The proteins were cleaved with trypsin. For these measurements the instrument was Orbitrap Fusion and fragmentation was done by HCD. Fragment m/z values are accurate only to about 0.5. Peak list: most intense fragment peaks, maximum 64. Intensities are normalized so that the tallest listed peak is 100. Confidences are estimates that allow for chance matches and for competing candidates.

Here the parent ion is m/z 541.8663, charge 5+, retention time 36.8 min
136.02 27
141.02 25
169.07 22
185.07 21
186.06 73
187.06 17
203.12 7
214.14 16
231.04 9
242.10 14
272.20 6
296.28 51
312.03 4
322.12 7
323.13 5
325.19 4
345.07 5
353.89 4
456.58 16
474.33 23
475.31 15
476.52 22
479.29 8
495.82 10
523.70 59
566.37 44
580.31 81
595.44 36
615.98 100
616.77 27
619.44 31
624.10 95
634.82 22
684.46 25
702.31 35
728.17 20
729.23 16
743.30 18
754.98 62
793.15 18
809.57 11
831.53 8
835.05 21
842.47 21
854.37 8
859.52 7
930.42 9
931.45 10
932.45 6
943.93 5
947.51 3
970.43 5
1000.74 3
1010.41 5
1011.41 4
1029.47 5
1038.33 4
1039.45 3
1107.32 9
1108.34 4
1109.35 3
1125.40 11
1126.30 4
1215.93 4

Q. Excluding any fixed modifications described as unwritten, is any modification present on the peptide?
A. No modification to report.

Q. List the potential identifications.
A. NVDDGTSDRQYSHALVAGIDRYPR, 99%

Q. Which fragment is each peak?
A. {"615.98": "y11++", "580.31": "y10++", "186.06": "a2", "754.98": "y20+++", "523.70": "y9++", "296.28": "y4++", "702.31": "y18+++", "136.02": "immonium Y", "684.46": "y12++", "474.33": "y8++", "634.82": "y16+++", "728.17": "y13++", "793.15": "y21+++", "214.14": "b2", "809.57": "y14++", "930.42": "y8-NH3", "831.53": "y22+++", "859.52": "y7-NH3", "272.20": "y2", "943.93": "b18++", "1029.47": "y9-NH3", "353.89": "y5++", "312.03": "b3-NH3", "947.51": "y8"}

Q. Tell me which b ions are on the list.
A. b2 and b18.